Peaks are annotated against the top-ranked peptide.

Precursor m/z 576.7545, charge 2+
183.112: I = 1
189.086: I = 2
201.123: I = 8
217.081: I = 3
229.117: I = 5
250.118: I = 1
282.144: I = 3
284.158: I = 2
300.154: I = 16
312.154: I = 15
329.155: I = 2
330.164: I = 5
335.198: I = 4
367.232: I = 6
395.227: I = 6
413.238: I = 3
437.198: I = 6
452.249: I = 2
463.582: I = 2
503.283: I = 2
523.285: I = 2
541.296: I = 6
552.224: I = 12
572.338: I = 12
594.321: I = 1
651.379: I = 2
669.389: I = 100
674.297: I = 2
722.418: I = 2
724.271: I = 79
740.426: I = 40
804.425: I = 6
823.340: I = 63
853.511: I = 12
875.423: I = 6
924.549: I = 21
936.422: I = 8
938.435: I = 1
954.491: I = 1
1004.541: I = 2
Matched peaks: {"y3 +MMR": 437.198, "y4 +D": 552.224, "y6 +GD": 724.271, "y7 +V": 823.340, "y8 +I": 936.422, "b2 +DT": 217.081, "b3 +I": 330.164, "b3-H2O": 312.154, "a2": 189.086}
ID: DTIVGDDMMR
Reliability: 99%
Calculated monoisotopic mass: 1151.4951 Da

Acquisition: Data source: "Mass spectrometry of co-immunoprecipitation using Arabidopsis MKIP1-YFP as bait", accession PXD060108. The sample is from Arabidopsis thaliana. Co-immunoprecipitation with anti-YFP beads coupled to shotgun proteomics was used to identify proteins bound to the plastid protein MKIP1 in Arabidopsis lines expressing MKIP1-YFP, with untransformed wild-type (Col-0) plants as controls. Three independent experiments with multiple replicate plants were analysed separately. Recorded for this sample: strain: Col-0; extract: anti-YFP co-immunoprecipitate. Protease used: trypsin. Spectrometer: Q Exactive. Fragment m/z values are singly charged equivalents where a charge could be assigned, and as recorded otherwise.